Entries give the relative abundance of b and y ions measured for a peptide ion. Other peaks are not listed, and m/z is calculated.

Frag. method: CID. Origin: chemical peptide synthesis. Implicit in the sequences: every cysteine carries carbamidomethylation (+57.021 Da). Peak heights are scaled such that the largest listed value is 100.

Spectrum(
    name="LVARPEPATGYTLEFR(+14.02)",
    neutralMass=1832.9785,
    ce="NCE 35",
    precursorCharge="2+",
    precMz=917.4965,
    mz=[336.203, 440.298, 465.246, 468.269, 537.351, 578.330, 584.803, 628.835, 649.325, 666.393, 679.377, 685.377, 697.851, 749.899, 763.446, 775.902, 811.420, 823.433, 834.483, 842.441, 860.954, 899.462, 935.531, 992.552, 1000.510, 1071.547, 1155.616, 1168.600, 1256.663, 1297.642, 1369.747, 1394.695, 1498.790, 1645.858],
    intensity=[49, 23, 1, 2, 4, 4, 6, 5, 3, 64, 3, 2, 4, 5, 1, 5, 5, 2, 8, 5, 4, 34, 5, 7, 6, 3, 11, 100, 9, 5, 10, 77, 91, 19],
    ann=["y2", "b4", "y3", "b9^2", "b5", "y4", "y10^2", "b12^2", "y11^2", "b6", "y5", "b13^2", "y12^2", "b14^2", "b7", "y13^2", "y14^2", "b15^2", "b8", "y6", "y15^2", "y7", "b9", "b10", "y8", "y9", "b11", "y10", "b12", "y11", "b13", "y12", "b14", "b15"]
)

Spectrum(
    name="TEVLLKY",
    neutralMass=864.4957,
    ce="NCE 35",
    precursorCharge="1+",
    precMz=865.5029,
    mz=[310.176, 330.166, 423.260, 443.250, 536.344, 556.334, 635.413, 684.429],
    intensity=[41, 53, 26, 84, 18, 100, 38, 73],
    ann=["y2", "b3", "y3", "b4", "y4", "b5", "y5", "b6"]
)

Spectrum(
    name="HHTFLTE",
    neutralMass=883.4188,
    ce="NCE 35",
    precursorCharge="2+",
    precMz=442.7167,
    mz=[148.060, 249.108, 275.125, 318.666, 362.192, 369.190, 376.173, 509.261, 523.241, 610.308, 636.325, 737.373],
    intensity=[32, 77, 11, 7, 13, 80, 9, 4, 12, 3, 100, 92],
    ann=["y1", "y2", "b2", "b5^2", "y3", "b6^2", "b3", "y4", "b4", "y5", "b5", "b6"]
)

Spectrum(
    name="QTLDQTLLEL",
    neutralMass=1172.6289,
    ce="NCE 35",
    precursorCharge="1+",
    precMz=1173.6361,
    mz=[458.225, 586.283, 588.360, 687.331, 716.419, 800.415, 831.446, 913.499, 944.530, 1042.542],
    intensity=[9, 9, 4, 6, 8, 25, 3, 47, 2, 100],
    ann=["b4", "b5", "y5", "b6", "y6", "b7", "y7", "b8", "y8", "b9"]
)